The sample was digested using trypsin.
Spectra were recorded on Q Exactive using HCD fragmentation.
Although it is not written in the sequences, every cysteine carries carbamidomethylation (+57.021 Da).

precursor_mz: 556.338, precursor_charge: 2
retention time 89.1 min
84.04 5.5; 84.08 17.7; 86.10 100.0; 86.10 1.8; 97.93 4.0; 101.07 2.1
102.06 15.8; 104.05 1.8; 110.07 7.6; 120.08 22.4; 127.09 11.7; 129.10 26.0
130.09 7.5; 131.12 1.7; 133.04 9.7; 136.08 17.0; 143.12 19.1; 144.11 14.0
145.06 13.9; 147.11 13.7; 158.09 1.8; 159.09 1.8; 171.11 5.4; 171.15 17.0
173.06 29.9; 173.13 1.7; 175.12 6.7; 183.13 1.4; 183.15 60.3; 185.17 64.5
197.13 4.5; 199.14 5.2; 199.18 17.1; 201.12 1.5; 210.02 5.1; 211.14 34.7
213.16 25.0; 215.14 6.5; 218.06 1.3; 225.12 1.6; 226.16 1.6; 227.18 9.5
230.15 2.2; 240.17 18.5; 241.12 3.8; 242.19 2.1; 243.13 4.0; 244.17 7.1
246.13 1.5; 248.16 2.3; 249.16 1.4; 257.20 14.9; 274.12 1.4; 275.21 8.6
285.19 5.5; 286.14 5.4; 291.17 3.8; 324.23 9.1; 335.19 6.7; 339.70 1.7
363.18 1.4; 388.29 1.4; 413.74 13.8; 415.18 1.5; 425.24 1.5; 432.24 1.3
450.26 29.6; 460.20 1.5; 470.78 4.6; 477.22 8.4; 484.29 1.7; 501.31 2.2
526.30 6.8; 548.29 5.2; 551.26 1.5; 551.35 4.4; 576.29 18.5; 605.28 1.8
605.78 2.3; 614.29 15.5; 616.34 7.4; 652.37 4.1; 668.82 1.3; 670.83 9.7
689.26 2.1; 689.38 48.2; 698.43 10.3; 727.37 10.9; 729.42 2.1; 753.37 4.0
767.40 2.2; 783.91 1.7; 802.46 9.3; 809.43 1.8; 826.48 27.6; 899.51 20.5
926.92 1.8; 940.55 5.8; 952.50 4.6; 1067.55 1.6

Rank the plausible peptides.
LVPILVNGMR - confident

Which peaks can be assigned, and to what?
ion	m/z
Imm-L/I	86.10
Imm-M	104.05
y(1)-NH3	158.09
y(1)	175.12
a(2)	185.17
b(2)	213.16
internal PIL	324.23
y(3)	363.18
y(8) 2+	450.26
y(4)	477.22
y(5)	576.29
y(6)	689.38
y(7)	802.46
y(8)	899.51